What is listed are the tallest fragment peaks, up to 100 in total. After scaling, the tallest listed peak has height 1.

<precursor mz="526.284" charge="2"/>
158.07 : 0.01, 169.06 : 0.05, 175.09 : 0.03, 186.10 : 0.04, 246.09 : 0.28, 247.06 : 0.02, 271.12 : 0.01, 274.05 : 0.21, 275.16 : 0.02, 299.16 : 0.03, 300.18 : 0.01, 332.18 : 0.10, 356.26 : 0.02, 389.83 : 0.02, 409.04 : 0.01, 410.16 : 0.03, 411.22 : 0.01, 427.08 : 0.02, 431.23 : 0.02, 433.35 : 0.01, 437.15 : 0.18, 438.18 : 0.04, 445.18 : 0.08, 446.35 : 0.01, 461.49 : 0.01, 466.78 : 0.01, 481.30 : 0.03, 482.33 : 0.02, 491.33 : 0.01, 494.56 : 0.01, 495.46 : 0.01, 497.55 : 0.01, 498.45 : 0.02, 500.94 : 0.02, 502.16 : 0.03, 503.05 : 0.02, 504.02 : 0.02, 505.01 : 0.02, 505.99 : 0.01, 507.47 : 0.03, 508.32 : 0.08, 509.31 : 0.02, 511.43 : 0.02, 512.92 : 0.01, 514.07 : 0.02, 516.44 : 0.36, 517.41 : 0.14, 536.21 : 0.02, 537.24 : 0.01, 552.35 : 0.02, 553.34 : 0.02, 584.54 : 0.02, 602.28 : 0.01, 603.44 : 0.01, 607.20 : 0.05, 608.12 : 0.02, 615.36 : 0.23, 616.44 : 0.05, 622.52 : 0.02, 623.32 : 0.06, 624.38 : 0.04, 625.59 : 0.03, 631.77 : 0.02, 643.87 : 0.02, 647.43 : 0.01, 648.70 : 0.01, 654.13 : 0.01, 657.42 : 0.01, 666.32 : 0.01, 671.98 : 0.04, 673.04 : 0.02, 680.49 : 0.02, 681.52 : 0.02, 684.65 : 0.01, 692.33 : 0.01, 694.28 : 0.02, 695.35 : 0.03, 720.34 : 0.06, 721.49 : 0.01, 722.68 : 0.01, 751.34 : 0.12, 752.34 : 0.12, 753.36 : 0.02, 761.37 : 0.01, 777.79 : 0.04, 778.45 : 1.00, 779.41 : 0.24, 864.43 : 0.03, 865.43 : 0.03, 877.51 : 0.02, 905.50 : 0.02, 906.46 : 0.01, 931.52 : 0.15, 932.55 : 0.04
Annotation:
m/z 246.09: a2
m/z 274.05: b2
m/z 275.16: y2
m/z 332.18: y3
m/z 437.15: b3
m/z 438.18: b3 13C
m/z 445.18: y4
m/z 446.35: y4 13C
m/z 516.44: y5
m/z 607.20: b5
m/z 608.12: b5 13C
m/z 615.36: y6
m/z 616.44: y6 13C
m/z 720.34: b6
m/z 721.49: b6 13C
m/z 778.45: y7
m/z 779.41: y7 13C
m/z 877.51: y8
ID: C(+71.04)VYVAIGQK
Conf.: fairly confident, 90%
Elemental formula: C47H78N12O13S; Calculated mass: 1050.5532 Da; Bonds covered: 7 of 8; From protein: ATP synthase subunit alpha (atpA, P9WPU7); Protein positions: 204-212; Protein's organism: Mycobacterium tuberculosis; Precursor neutral mass: 1050.553 Da; Order not fixed by the main ion series: Q8-K9

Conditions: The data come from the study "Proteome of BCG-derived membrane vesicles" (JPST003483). The biological source of the sample is Mycobacterium tuberculosis variant bovis BCG. Recorded for this sample: strain: BCG; material: membrane vesicles; extract: SDS-PAGE in-gel tryptic digest. Digestion protease: trypsin. Analysis was carried out on LTQ Orbitrap Velos Pro. Expect fragment mass errors of up to 0.5 m/z.